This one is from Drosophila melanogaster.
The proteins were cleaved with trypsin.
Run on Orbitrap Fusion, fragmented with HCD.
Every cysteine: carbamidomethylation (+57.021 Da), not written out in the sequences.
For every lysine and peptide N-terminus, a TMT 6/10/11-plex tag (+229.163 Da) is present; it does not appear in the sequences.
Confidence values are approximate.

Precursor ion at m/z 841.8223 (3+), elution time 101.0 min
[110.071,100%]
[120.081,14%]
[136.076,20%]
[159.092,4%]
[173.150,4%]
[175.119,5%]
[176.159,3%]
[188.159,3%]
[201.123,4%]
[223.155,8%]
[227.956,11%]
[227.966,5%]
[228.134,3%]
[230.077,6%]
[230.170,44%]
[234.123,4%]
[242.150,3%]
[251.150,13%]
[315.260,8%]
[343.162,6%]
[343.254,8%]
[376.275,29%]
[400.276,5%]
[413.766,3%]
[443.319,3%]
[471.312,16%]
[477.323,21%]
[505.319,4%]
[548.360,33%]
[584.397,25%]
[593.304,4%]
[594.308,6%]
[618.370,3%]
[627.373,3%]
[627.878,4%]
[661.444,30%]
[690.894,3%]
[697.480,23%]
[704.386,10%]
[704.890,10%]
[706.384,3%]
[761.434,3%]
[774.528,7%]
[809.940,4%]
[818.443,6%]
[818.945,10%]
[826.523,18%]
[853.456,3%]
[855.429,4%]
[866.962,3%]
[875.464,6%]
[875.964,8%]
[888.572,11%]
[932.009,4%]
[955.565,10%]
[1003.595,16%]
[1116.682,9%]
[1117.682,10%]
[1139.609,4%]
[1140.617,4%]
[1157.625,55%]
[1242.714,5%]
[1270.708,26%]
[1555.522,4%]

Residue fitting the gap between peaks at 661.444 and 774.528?
The distance between the peaks is 113.084, which fits the residue mass of leucine or isoleucine (L/I), 113.084.

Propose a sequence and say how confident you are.
#1 IGALLEESDLHLDNLLATK | 0.99

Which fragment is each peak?
| m/z | ion |
|---|---|
| 110.071 | immonium H |
| 223.155 | internal-LH-CO |
| 228.134 | internal-NL |
| 230.077 | internal-DN |
| 230.170 | intact tag |
| 242.150 | internal-GAL |
| 251.150 | internal-LH |
| 315.260 | a1 |
| 343.162 | internal-LDN |
| 343.254 | b1 |
| 376.275 | y1 |
| 400.276 | b2 |
| 443.319 | a3 |
| 471.312 | b3 |
| 477.323 | y2 |
| 548.360 | y3 |
| 584.397 | b4 |
| 618.370 | y9-H2O++ |
| 627.373 | y9++ |
| 627.878 | y9++ M+1 |
| 661.444 | y4 |
| 697.480 | b5 |
| 704.386 | b11++ |
| 704.890 | b11++ M+1 |
| 774.528 | y5 |
| 818.443 | b13++ |
| 818.945 | b13++ M+1 |
| 826.523 | b6 |
| 875.464 | b14++ |
| 875.964 | b14++ M+1 |
| 888.572 | y6 |
| 932.009 | b15++ |
| 955.565 | b7 |
| 1003.595 | y7 |
| 1116.682 | y8 |
| 1117.682 | y8 M+1 |
| 1139.609 | b9-H2O |
| 1140.617 | b9-H2O M+1 |
| 1157.625 | b9 |
| 1242.714 | a10 |
| 1270.708 | b10 |

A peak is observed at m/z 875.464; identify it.
The ion observed at m/z 875.464 is b14++. It represents the first 14 residues (IGALLEESDLHLDN), charge 2+.

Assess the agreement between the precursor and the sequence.
Calculation gives m/z 841.8193, hence an error of +3.5 ppm.